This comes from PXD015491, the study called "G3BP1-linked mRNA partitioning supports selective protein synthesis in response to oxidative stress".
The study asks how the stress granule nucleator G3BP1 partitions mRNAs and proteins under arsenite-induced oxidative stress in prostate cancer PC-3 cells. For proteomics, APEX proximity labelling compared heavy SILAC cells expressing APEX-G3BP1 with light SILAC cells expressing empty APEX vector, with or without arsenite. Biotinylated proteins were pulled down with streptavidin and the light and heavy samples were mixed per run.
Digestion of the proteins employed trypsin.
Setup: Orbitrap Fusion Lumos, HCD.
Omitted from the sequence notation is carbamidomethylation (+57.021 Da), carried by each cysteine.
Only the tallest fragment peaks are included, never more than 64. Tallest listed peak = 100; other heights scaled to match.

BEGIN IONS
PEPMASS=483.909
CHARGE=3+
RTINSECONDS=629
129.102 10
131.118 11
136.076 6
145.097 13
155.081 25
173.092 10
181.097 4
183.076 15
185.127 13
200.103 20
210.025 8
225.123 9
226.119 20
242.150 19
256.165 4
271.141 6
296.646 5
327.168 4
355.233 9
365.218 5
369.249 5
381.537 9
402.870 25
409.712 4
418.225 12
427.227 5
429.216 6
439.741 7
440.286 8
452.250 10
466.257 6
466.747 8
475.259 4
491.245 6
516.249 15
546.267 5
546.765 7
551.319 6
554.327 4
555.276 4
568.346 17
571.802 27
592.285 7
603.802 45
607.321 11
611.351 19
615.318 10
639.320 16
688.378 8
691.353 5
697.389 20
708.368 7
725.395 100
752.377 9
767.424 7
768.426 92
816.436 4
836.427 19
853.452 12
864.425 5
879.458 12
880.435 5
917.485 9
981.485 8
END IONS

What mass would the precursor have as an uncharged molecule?
1448.705 Da, the result of (m/z minus 1.00728) times 3.

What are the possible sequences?
ATAPQTQHVSPM[+15.9949]R[+10.0083]
Match probability: 98%

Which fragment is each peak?
145.097 a2, 155.081 b2-H2O, 173.092 b2, 185.127 y1, 226.119 b3-H2O, 327.168 int(PQT), 365.218 y3-CH4SO, 402.870 y10³⁺, 429.216 y3, 452.250 y4-CH4SO, 491.245 y8²⁺, 516.249 y4, 546.267 y9-H2O²⁺, 546.765 y9-NH3²⁺, 551.319 y5-CH4SO, 555.276 y9²⁺, 571.802 y10-CH4SO²⁺, 592.285 int(PQTQH), 603.802 y10²⁺, 607.321 y11-CH4SO²⁺, 615.318 y5, 639.320 y11²⁺, 688.378 y6-CH4SO, 691.353 int(PQTQHV), 752.377 y6, 816.436 y7-CH4SO, 880.435 y7, 917.485 y8-CH4SO, 981.485 y8